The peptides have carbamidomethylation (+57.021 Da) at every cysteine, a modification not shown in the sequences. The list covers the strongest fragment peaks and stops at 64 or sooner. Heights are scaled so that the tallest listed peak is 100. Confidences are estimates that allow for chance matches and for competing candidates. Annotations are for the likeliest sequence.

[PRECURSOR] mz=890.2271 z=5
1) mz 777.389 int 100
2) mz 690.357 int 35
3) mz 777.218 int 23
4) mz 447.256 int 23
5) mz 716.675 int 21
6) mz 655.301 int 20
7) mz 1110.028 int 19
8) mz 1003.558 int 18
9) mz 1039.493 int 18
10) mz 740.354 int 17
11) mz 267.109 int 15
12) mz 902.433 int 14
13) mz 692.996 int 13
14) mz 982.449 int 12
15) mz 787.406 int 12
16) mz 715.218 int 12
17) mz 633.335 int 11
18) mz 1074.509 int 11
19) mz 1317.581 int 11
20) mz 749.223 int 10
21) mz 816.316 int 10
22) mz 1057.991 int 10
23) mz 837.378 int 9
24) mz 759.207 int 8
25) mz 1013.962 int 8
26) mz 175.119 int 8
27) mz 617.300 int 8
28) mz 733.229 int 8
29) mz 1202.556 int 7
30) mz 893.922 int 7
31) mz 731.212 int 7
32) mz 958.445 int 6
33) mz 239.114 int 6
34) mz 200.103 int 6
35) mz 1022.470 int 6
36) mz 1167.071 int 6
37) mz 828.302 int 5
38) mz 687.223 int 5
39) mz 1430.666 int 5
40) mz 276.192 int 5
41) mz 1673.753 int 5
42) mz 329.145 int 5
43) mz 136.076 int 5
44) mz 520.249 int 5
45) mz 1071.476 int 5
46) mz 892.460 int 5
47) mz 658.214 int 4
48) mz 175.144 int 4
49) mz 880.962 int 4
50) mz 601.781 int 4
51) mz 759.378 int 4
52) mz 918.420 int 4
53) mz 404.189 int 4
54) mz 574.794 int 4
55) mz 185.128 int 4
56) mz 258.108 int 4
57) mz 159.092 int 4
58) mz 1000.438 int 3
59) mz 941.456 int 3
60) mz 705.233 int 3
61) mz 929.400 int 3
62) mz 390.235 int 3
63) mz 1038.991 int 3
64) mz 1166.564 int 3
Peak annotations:
b19+++	716.675
b17+++	655.301
b20++	1110.028
y9	1039.493
b20+++	740.354
b2	267.109
y8	902.433
b18+++	692.996
b17++	982.449
y7	787.406
b19++	1074.509
y11	1317.581
b7	816.316
y18++	1057.991
y14++	837.378
y17-NH3++	1013.962
y1	175.119
y5	617.300
y10	1202.556
y15++	893.922
y16++	958.445
a2	239.114
AQ internal	200.103
y17++	1022.470
b21++ isotope	1167.071
y12	1430.666
y14	1673.753
AQE internal	329.145
immonium Y	136.076
y9++	520.249
b10	1071.476
y10++	601.781
b16++	918.420
y3	404.189
LA internal	185.128
EQ internal	258.108
b9	1000.438
b8	929.400
b18++	1038.991
b21++	1166.564
Candidates: {"HEAFESDLAAHQDRVEQIAAIAQELNELDYHDAVNVNDR via the M+1 peak": "90%"}
Mods: none
Elemental formula: C189H289N57O68
Calculated monoisotopic mass: 4445.0908 Da
Intensity explained: 52%
Backbone bonds with an ion: 24 of 38
From protein: Alpha-actinin-2 (ACTN2, P35609)
Position in protein: 444-482
Organism: Homo sapiens
Order taken from the database: H1-E2, A3-D7, H11-E16, N26-E27, A33-V34, N35-V36, N37-D38

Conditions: The sample originates from Homo sapiens. The sample: clinical group: histologically normal; time: fetal; material: heart; extract: SDS-PAGE gel protein fractionation; method: gel fractionation, LTQ Orbitrap Velos; fraction: 09. The proteins had been digested by trypsin. Fragmentation | HCD.